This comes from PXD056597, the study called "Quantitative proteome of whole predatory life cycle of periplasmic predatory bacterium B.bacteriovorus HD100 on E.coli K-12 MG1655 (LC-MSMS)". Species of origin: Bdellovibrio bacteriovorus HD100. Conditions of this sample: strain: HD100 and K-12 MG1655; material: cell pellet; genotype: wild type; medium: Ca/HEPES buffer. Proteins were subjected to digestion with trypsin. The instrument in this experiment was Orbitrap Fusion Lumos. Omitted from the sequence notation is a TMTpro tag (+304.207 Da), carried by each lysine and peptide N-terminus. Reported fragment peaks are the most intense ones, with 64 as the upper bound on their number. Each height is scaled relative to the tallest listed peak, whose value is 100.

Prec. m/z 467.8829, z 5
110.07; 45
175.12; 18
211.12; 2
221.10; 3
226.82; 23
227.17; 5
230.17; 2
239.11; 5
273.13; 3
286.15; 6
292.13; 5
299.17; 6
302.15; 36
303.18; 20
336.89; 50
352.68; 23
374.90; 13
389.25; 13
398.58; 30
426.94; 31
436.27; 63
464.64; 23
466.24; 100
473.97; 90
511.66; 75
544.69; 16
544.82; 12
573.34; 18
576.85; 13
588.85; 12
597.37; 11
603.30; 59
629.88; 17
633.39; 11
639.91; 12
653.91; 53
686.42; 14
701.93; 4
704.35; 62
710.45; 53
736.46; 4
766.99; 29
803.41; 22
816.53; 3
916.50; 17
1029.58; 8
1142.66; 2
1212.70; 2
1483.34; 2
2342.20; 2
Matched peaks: 110.07 H immonium; 175.12 y1; 211.12 internal TH-CO; 221.10 internal TH-H2O; 227.17 internal II; 239.11 internal TH; 286.15 y2-NH3; 292.13 internal YQ; 299.17 internal NAI; 302.15 y4²⁺; 303.18 y2; 336.89 b3³⁺; 352.68 y5²⁺; 374.90 b4³⁺; 398.58 b5³⁺; 436.27 b6³⁺; 466.24 y3; 473.97 b7³⁺; 511.66 b8³⁺; 544.69 b9³⁺; 588.85 b5-NH3²⁺; 597.37 b5²⁺; 603.30 y4; 653.91 b6²⁺; 701.93 b7-NH3²⁺; 704.35 y5; 710.45 b7²⁺; 766.99 b8²⁺; 803.41 y6; 816.53 b9²⁺; 916.50 y7; 1029.58 y8; 1142.66 y9
Possible identities:
1) RKDNAIILVTHYQR (99%)
Explained intensity: 82%
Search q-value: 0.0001
Species: Bdellovibrio bacteriovorus